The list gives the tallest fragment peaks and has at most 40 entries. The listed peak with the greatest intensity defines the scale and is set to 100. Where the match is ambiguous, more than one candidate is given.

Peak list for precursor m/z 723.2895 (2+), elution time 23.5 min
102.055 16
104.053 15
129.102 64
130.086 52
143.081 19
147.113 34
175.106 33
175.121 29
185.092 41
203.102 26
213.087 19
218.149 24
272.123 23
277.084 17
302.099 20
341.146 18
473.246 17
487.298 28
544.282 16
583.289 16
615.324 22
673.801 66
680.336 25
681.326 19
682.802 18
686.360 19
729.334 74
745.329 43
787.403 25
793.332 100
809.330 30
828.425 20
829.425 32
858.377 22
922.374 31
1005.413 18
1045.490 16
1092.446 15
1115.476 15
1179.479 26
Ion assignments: 102.055 -> Imm-E; 104.053 -> Imm-M; 175.106 -> a2; 175.121 -> y1; 185.092 -> b2-H2O; 203.102 -> b2; 272.123 -> b3-H2O; 341.146 -> int EPN; 729.334 -> y6-CH4SO; 793.332 -> y6; 858.377 -> y7-CH4SO; 922.374 -> y7; 1005.413 -> y8-CH4SO; 1092.446 -> y9-CH4SO; 1179.479 -> y10-CH4SO
ID: TTSSM(ox)EPNEM(ox)MR
Estimated confidence: possible
Alternative assignments: TTSSM(ox)EPNEMM(ox)R (possible)
From protein: Serine/threonine-protein kinase MARK2 (MARK2, Q7KZI7)
Protein's organism: Homo sapiens
Observed mass: 1444.564 Da

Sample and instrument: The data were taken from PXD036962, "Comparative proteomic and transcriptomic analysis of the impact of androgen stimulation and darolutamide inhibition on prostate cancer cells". Taxon: Homo sapiens. Sample details: strain: VCaP; material: prostate cancer cell line. The protein sample was treated with trypsin for digestion. How were the spectra acquired? On Q Exactive Plus, using HCD.